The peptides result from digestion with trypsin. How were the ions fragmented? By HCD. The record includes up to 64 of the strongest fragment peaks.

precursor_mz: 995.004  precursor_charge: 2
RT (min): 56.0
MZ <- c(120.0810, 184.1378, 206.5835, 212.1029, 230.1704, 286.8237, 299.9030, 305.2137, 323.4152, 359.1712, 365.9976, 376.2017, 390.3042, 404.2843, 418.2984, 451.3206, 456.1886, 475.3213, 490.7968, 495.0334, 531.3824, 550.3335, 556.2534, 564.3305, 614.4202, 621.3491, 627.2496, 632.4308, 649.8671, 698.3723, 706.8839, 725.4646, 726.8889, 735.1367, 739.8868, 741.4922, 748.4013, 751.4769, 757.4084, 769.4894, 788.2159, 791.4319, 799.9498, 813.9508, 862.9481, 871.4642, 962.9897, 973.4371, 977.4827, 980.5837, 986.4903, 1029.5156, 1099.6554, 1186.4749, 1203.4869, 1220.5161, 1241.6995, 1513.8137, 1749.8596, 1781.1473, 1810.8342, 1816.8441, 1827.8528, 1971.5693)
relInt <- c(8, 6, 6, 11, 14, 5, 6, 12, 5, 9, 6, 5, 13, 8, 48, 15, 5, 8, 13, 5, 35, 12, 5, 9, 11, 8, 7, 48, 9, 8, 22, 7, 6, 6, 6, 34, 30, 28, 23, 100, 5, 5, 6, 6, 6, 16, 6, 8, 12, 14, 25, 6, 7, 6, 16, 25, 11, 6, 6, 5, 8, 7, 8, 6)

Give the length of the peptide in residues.
Peptide length = 15 residues.

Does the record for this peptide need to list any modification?
Yes, it has a TMTpro tag on the N-terminus.

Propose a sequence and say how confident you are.
* [TMTpro]-IITHPNFNGNTLDND - firm, 99%

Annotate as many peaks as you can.
- 120.0810: imm F
- 212.1029: internal PN
- 305.2137: tag ion
- 359.1712: internal PNF
- 390.3042: a_1+
- 418.2984: b_1+
- 531.3824: b_2+
- 564.3305: b_7++
- 614.4202: b_3-H2O+
- 621.3491: b_8++
- 632.4308: b_3+
- 649.8671: b_9++
- 698.3723: b_10-NH3++
- 706.8839: b_10++
- 741.4922: a_4+
- 748.4013: b_11-H2O++
- 751.4769: b_4-H2O+
- 757.4084: b_11++
- 769.4894: b_4+
- 813.9508: b_12++
- 862.9481: b_13-NH3++
- 871.4642: b_13++
- 980.5837: b_6+
- 986.4903: p-NH3++
- 1203.4869: y_11-NH3+
- 1220.5161: y_11+
- 1241.6995: b_8+
- 1513.8137: b_11+